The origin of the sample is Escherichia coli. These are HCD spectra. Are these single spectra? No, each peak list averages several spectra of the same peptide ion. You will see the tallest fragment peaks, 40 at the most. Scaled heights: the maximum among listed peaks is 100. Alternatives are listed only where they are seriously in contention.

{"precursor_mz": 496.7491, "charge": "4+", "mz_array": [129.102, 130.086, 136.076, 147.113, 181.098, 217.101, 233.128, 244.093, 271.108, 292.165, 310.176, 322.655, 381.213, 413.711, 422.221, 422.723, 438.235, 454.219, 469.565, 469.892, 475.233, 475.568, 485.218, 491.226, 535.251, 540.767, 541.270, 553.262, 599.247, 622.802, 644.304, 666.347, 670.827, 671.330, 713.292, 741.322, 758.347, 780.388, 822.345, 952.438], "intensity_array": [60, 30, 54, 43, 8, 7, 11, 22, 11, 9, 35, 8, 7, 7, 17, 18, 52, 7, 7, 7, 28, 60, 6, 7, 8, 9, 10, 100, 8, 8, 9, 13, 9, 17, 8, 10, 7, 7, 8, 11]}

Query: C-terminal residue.
K, lysine.

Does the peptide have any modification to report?
Yes. The peptide carries the following: deamidation on N13.

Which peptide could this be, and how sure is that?
* WLGRMPYKGDNIN[Deamidated]GAYK [99%]

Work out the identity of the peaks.
| m/z | ion |
|---|---|
| 553.262 | y(5) |
| 129.102 | y(1)-H2O |
| 136.076 | imm Y |
| 438.235 | y(4) |
| 147.113 | y(1) |
| 310.176 | y(2) |
| 130.086 | y(1)-NH3 |
| 244.093 | int(N[Deamidated]GA) |
| 666.347 | y(6) |
| 952.438 | y(9) |
| 541.270 | y(10)^2 13C |
| 670.827 | y(12)^2 |
| 292.165 | y(2)-H2O |
| 540.767 | y(10)^2 |
| 780.388 | y(7) |
| 381.213 | y(3) |

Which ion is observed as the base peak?
At m/z 553.262: y(5), corresponding to the last 5 residues (NGAYK), charge 1+.